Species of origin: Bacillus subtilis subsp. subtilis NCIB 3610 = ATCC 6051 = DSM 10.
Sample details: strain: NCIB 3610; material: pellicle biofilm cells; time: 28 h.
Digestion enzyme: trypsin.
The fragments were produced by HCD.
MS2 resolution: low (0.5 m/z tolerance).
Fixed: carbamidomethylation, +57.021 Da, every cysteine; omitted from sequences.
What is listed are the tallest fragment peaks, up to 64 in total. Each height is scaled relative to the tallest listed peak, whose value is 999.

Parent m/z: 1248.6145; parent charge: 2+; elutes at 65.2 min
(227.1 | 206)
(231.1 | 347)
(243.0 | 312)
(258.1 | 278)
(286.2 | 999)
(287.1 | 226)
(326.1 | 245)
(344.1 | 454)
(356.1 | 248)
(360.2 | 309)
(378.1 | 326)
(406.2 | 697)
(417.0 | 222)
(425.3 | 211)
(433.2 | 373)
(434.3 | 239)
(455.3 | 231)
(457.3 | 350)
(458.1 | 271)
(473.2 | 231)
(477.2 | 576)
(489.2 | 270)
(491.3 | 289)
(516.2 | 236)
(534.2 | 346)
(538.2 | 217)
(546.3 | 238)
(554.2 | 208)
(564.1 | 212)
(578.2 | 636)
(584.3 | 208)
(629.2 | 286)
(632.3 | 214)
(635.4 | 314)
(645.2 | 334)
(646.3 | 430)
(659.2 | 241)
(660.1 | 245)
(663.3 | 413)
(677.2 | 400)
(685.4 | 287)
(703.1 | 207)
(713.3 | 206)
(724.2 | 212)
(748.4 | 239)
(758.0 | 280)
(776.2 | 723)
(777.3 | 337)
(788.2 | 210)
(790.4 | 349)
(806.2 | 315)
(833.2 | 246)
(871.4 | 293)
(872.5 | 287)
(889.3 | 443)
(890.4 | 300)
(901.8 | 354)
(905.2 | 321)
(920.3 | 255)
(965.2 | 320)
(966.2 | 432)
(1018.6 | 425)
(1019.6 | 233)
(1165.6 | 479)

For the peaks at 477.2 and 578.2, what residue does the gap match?
The step is 101.0; threonine (T) has residue mass 101.0 and matches it.

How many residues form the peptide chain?
21 amino acid residues.

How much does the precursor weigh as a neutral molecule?
Take the m/z, subtract 1.00728, multiply what remains by 2, and you get 2495.214 Da.

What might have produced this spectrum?
1. VWFTELLEPDTSICNLTACVK: 99%

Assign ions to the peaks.
ion	m/z
b2+	286.2
b6+	776.2
y3+	406.2
y5+	578.2
y4+	477.2
y10+	1165.6
b7+	889.3
b8+	1018.6
b5+	663.3
b3+	433.2
b4+	534.2
b6+ 13C	777.3
b5-H2O+	645.2
b7+ 13C	890.4
b7-H2O+	871.4
a2+	258.1
a6+	748.4
b4-H2O+	516.2
b8+ 13C	1019.6